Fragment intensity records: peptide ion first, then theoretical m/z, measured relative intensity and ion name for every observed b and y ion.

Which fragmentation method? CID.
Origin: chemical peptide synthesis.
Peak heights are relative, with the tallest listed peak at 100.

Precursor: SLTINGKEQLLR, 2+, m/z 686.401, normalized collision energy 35
201.12; 3 "b2"
288.20; 5 "y2"
302.17; 16 "b3"
393.75; 1 "y6^2"
401.29; 7 "y3"
415.26; 2 "b4"
422.23; 4 "b8^2"
422.26; 4 "y7^2"
479.28; 23 "y8^2"
486.26; 1 "b9^2"
529.30; 25 "b5"
529.35; 25 "y4"
535.82; 30 "y9^2"
542.80; 1 "b10^2"
586.32; 100 "b6"
586.34; 100 "y10^2"
642.89; 6 "y11^2"
658.39; 50 "y5"
714.41; 2 "b7"
786.48; 13 "y6"
843.46; 71 "b8"
843.50; 71 "y7"
957.55; 96 "y8"
971.52; 3 "b9"
1070.63; 20 "y9"
1084.60; 4 "b10"
1171.68; 14 "y10"
1197.68; 9 "b11"
1284.76; 1 "y11"

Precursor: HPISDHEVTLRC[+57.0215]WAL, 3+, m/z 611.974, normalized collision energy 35
203.14; 5 "y2"
218.12; 1 "b4^2"
235.12; 14 "b2"
344.16; 11 "b6^2"
348.20; 4 "b3"
353.18; 6 "y5^2"
389.22; 6 "y3"
408.69; 55 "b7^2"
435.24; 8 "b4"
458.22; 30 "b8^2"
460.24; 7 "y7^2"
508.74; 15 "b9^2"
509.78; 22 "y8^2"
549.25; 22 "y4"
550.26; 17 "b5"
565.29; 17 "b10^2"
574.30; 46 "y9^2"
643.34; 26 "b11^2"
687.32; 20 "b6"
700.34; 10 "y11^2"
705.35; 19 "y5"
723.35; 32 "b12^2"
800.40; 22 "y13^2"
816.36; 70 "b7"
816.39; 70 "b13^2"
818.43; 16 "y6"
848.93; 99 "y14^2"
851.91; 100 "b14^2"
915.43; 1 "b8"
919.48; 42 "y7"
1016.48; 2 "b9"
1018.55; 20 "y8"
1129.56; 1 "b10"
1147.59; 3 "y9"
1284.65; 1 "y10"
1399.68; 1 "y11"
1445.70; 1 "b12"

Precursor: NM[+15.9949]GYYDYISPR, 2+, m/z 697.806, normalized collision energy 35
262.09; 22 "b2"
272.17; 16 "y2"
318.18; 1 "y5^2"
319.11; 9 "b3"
359.20; 69 "y3"
457.22; 2 "y7^2"
472.29; 21 "y4"
482.17; 23 "b4"
538.76; 2 "y8^2"
567.27; 3 "y9^2"
635.35; 35 "y5"
640.78; 17 "y10^2"
645.23; 17 "b5"
750.38; 37 "y6"
760.26; 16 "b6"
913.44; 95 "y7"
923.32; 9 "b7"
1036.41; 32 "b8"
1076.50; 16 "y8"
1123.44; 9 "b9"
1133.53; 100 "y9"
1220.49; 1 "b10"

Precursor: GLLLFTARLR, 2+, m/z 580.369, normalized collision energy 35
171.11; 11 "b2"
175.12; 32 "y1"
284.20; 100 "b3"
288.20; 22 "y2"
308.70; 7 "y5^2"
382.23; 19 "y6^2"
397.28; 22 "b4"
436.77; 5 "b8^2"
438.77; 55 "y7^2"
444.30; 21 "y3"
493.31; 9 "b9^2"
495.32; 92 "y8^2"
515.34; 35 "y4"
544.35; 22 "b5"
616.39; 49 "y5"
645.40; 4 "b6"
716.43; 6 "b7"
763.46; 84 "y6"
872.54; 55 "b8"
876.54; 27 "y7"
985.62; 92 "b9"
989.63; 7 "y8"

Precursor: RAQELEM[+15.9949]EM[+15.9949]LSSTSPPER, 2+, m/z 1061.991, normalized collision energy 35
304.16; 1 "y2"
356.20; 1 "b3"
401.21; 1 "y3"
485.25; 34 "b4"
487.25; 1 "y9^2"
498.27; 43 "y4"
575.75; 1 "b9^2"
585.30; 23 "y5"
598.33; 9 "b5"
625.29; 1 "y11^2"
632.29; 1 "b10^2"
686.35; 9 "y6"
719.32; 1 "b12^2"
727.37; 100 "b6"
763.33; 1 "y13^2"
769.84; 1 "b13^2"
773.38; 19 "y7"
813.36; 1 "b14^2"
819.87; 3 "y14^2"
860.41; 15 "y8"
861.89; 8 "b15^2"
874.41; 9 "b7"
884.39; 1 "y15^2"
910.41; 4 "b16^2"
973.49; 21 "y9"
974.93; 5 "b17^2"
1003.45; 55 "b8"
1120.53; 32 "y10"
1150.49; 7 "b9"
1249.57; 6 "y11"
1263.57; 7 "b10"
1350.60; 7 "b11"
1396.61; 37 "y12"
1437.63; 4 "b12"
1525.65; 7 "y13"
1538.68; 21 "b13"
1625.71; 26 "b14"
1638.73; 20 "y14"
1767.78; 5 "y15"
1819.82; 1 "b16"
1895.84; 3 "y16"
1948.86; 33 "b17"
1966.87; 7 "y17"

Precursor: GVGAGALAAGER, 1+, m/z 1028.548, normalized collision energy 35
304.16; 2 "y2"
342.18; 9 "b5"
361.18; 11 "y3"
413.21; 16 "b6"
432.22; 35 "y4"
503.26; 42 "y5"
526.30; 17 "b7"
597.34; 25 "b8"
616.34; 31 "y6"
668.37; 22 "b9"
687.38; 32 "y7"
725.39; 16 "b10"
744.40; 40 "y8"
815.44; 40 "y9"
854.44; 42 "b11"
872.46; 100 "y10"
971.53; 17 "y11"

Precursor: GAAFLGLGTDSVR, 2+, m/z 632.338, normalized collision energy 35
200.10; 2 "b3"
274.19; 2 "y2"
347.17; 11 "b4"
361.22; 17 "y3"
374.20; 1 "y7^2"
459.26; 2 "y9^2"
460.26; 43 "b5"
476.25; 13 "y4"
517.28; 17 "b6"
532.79; 15 "y10^2"
568.31; 9 "y11^2"
577.29; 22 "y5"
630.36; 1 "b7"
687.38; 13 "b8"
747.40; 21 "y7"
788.43; 6 "b9"
804.42; 100 "y8"
903.46; 5 "b10"
917.51; 30 "y9"
990.49; 3 "b11"
1064.57; 3 "y10"
1089.56; 5 "b12"
1135.61; 1 "y11"

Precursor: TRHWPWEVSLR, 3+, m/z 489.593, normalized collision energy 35
144.61; 1 "y2^2"
175.12; 3 "y1"
188.12; 1 "y3^2"
198.11; 3 "b3^2"
237.66; 1 "y4^2"
258.16; 6 "b2"
288.20; 3 "y2"
291.15; 12 "b4^2"
302.18; 1 "y5^2"
339.68; 28 "b5^2"
375.24; 21 "y3"
395.21; 31 "b3"
395.22; 31 "y6^2"
432.72; 33 "b6^2"
443.74; 100 "y7^2"
474.30; 50 "y4"
497.24; 19 "b7^2"
536.78; 33 "y8^2"
546.77; 18 "b8^2"
581.29; 86 "b4"
590.29; 3 "b9^2"
603.35; 76 "y5"
605.31; 8 "y9^2"
646.83; 1 "b10^2"
678.35; 2 "b5"
683.36; 1 "y10^2"
789.43; 25 "y6"
864.43; 4 "b6"
886.48; 20 "y7"
993.47; 1 "b7"
1072.56; 1 "y8"
1092.54; 1 "b8"